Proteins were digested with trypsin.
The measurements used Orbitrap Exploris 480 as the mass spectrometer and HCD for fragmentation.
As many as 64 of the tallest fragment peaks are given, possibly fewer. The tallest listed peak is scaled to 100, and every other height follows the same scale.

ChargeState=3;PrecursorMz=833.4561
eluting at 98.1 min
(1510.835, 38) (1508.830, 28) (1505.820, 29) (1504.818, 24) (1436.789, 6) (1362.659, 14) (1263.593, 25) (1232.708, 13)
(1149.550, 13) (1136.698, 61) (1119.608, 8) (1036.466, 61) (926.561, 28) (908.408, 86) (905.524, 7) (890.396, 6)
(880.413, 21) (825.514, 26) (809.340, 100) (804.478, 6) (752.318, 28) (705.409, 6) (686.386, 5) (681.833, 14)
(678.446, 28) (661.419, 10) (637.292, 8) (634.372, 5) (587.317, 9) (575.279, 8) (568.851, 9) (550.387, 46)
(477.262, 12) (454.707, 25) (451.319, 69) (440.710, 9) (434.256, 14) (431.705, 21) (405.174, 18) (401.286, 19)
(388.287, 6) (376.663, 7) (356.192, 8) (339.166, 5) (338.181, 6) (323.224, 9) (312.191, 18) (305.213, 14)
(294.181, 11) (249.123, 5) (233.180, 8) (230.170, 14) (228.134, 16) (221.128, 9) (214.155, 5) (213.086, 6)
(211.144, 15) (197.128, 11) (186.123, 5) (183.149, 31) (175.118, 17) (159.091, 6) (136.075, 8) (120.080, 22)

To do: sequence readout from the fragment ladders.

Precursor (3+) at m/z 833.4561: neutral mass 2497.346 Da.

Here is the y series, read from the C-terminus and starting from water plus a proton (19.018):
y1 451.319: +432.301 = K(+304.21)
y2 550.387: +99.068 = V
y3 678.446: +128.059 = Q
y4 825.514: +147.068 = F
y5 926.561: +101.047 = T
y7 1136.698: +210.137 = tentatively L/I + P, order unknown
Last y ion to MH+: 1361.66 = a gap (residues unknown)

b ions in order from the N-terminus, measured from a proton (1.007):
b2 477.262: +476.255 = tentatively D + G, after taking off the terminal +304.21, order unknown
b3 637.292: +160.030 = C(+57.02)
b4 752.318: +115.026 = D
b5 809.340: +57.022 = G
b6 908.408: +99.068 = V
b7 1036.466: +128.058 = Q
b8 1149.550: +113.084 = L/I
b9 1263.593: +114.043 = N
b10 1362.659: +99.066 = V

Result: <gap 476.255>C(cam)DGVQLNV<gap 210.137>TFQVK(tmtpro), incomplete where a mass is shown. Mass does not tell L from I, so L stands for either.

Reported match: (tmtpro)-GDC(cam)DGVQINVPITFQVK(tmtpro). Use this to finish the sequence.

476.255 Da is (tmtpro)-GD, whose residues add up to 476.256.
210.137 Da is PI, whose residues add up to 210.137.
Total: 2497.350 Da calculated, 2497.346 Da from the precursor.

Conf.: very strong, 99%
Fragment assignments:
mz,ion
451.319,y1
550.387,y2
678.446,y3
825.514,y4
926.561,y5
1136.698,y7
568.851,y7²⁺
477.262,b2
637.292,b3
752.318,b4
809.340,b5
908.408,b6
1036.466,b7
1149.550,b8
1263.593,b9
1362.659,b10
661.419,y3-NH3
890.396,b6-H2O
880.413,a6
183.149,int(PI-CO)
197.128,int(VP)
211.144,int(PI)
221.128,int(TF-CO)
228.134,int(VQ)
249.123,int(TF)
294.181,int(PIT-H2O)
312.191,int(PIT)
356.192,int(QIN)
587.317,int(PITFQ)
686.386,int(PITFQV)
120.080,imm F
305.213,cleaved tag